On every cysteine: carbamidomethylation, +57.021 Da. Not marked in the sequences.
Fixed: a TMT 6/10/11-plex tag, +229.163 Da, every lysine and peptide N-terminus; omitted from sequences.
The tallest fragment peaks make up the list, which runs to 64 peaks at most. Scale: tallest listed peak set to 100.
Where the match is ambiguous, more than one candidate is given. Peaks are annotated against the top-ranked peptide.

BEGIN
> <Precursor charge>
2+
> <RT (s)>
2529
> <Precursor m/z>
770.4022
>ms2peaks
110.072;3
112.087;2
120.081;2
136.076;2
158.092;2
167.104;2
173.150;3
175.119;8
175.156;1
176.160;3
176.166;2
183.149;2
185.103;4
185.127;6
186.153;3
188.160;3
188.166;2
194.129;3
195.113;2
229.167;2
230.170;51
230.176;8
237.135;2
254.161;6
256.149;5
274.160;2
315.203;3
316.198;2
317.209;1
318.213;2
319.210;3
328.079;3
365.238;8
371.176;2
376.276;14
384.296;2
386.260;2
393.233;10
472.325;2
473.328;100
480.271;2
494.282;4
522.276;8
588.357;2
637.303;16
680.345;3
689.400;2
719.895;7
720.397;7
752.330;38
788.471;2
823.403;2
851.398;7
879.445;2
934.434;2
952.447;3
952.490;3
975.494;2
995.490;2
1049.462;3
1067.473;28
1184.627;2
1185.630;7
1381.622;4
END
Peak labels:
| m/z | ion |
|---|---|
| 376.276 | y1 +K |
| 473.328 | y2 +P |
| 588.357 | y3 +D |
| 689.400 | y4 +T |
| 788.471 | y5 +V |
| 393.233 | b1 +Y |
| 522.276 | b2 +E |
| 637.303 | b3 +D |
| 752.330 | b4 +D |
| 851.398 | b5 +V |
| 952.447 | b6 +T |
| 1067.473 | b7 +D |
| 934.434 | b6-H2O |
| 1049.462 | b7-H2O |
| 365.238 | a1 |
| 494.282 | a2 |
| 823.403 | a5 |
| 136.076 | imm(Y) |
| 230.170 | tag ion |
Interpretation: YEDDVTDPK, 99%
Monoisotopic mass: 1538.7870 Da
Error: +1.8 ppm
Explained intensity: 69%
Bonds covered: 8 of 8
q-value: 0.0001
Protein match: Intermembrane lipid transfer protein VPS13C (VPS13C, Q709C8)
Residues the ladder does not order: none

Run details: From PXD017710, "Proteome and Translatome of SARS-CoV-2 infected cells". This one is from Homo sapiens. The sample: run type: fraction series; material: cells; fraction: 1. Protease for the digest: trypsin. The spectra come from Q Exactive HF, and fragmentation was by HCD.